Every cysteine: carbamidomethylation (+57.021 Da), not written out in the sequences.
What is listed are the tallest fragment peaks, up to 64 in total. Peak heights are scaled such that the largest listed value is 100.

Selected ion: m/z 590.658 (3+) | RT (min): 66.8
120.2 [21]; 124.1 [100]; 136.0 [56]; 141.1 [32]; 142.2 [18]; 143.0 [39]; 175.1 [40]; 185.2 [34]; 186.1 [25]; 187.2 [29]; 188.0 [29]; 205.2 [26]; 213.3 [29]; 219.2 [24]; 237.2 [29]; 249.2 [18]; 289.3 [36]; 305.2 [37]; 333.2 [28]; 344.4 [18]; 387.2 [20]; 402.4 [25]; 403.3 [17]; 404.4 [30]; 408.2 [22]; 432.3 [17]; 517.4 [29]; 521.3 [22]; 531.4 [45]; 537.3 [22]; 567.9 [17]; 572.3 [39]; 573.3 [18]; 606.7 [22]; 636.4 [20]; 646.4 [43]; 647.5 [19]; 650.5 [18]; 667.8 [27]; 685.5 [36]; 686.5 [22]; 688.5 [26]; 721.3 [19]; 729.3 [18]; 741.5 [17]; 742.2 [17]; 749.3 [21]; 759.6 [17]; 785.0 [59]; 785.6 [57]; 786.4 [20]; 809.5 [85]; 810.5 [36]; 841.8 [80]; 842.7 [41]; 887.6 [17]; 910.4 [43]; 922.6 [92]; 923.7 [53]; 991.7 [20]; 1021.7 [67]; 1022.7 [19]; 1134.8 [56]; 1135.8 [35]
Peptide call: GM[Oxidation]GGAFVLVLYDEIKK[Methyl] (weak) / GM[Oxidation]GGAFVLVLYDEIK[Methyl]K (very weak) / GM[Oxidation]GGAFVLVLYDELK[Methyl]K (very weak)
Marked peaks (first sequence): 289.3 -> y2, 402.4 -> y3, 531.4 -> y4, 646.4 -> y5, 809.5 -> y6, 922.6 -> y7, 1021.7 -> y8, 1134.8 -> y9, 567.9 -> y9^2, 205.2 -> b2, 537.3 -> b6, 636.4 -> b7, 749.3 -> b8, 741.5 -> b14^2, 187.2 -> b2-H2O, 120.2 -> Imm-F, 136.0 -> Imm-Y, 647.5 -> y5 iso1, 810.5 -> y6 iso1, 923.7 -> y7 iso1, 1022.7 -> y8 iso1, 1135.8 -> y9 iso1

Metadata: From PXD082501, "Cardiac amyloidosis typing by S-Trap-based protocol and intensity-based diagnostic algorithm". Sampled organism(s): Homo sapiens. Recorded for this sample: material: endomyocardial biopsy, amyloid-rich microdissected area; clinical group: cardiac amyloidosis; extract: S-Trap tryptic digest. Protease for the digest: trypsin. The fragmentation method was HCD, and the measurements were made on Orbitrap Fusion. MS2 resolution: low (0.5 m/z tolerance).